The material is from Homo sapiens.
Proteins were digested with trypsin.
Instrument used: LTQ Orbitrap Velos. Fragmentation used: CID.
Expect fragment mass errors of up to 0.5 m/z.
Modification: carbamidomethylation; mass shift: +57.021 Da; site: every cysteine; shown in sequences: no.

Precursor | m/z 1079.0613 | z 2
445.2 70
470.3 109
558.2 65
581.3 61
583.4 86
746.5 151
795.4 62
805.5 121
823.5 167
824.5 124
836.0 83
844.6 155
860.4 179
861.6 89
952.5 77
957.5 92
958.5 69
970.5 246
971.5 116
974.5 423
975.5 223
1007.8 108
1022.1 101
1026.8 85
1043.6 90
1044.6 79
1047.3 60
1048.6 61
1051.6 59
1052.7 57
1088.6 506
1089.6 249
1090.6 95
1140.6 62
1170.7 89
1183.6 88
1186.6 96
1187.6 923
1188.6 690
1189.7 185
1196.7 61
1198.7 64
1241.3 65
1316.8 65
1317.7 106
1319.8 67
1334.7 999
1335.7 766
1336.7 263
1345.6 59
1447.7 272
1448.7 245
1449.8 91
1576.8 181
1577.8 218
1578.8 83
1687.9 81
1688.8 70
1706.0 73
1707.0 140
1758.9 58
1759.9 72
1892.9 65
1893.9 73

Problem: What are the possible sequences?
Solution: K(+8.01)EWEELFVNNNYLATIR(+10.01) (99%)

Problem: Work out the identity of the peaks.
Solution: y11 at 1334.7 | y10 at 1187.6 | y11 13C at 1335.7 | y10 13C at 1188.6 | y9 at 1088.6 | y8 at 974.5 | y12 at 1447.7 | y9 13C at 1089.6 | b7 at 970.5 | y12 13C at 1448.7 | y8 13C at 975.5 | y13 13C at 1577.8 | y13 at 1576.8 | y7 at 860.4 | b6 at 823.5 | b13++ or y14-H2O++ at 844.6 | y6 at 746.5 | b6-H2O at 805.5 | b7 13C at 971.5 | y4 at 470.3 | y11-NH3 at 1317.7 | y8-NH3 at 957.5 | y7 13C at 861.6 | b9 at 1183.6 | y5 at 583.4 | b13 or y14-H2O at 1687.9 | b7-H2O at 952.5 | y14 at 1706.0 | b14 13C at 1759.9 | y8-NH3 13C at 958.5 | y11-H2O at 1316.8 | a6 at 795.4 | b4 at 581.3 | b8-H2O at 1051.6 | b14 at 1758.9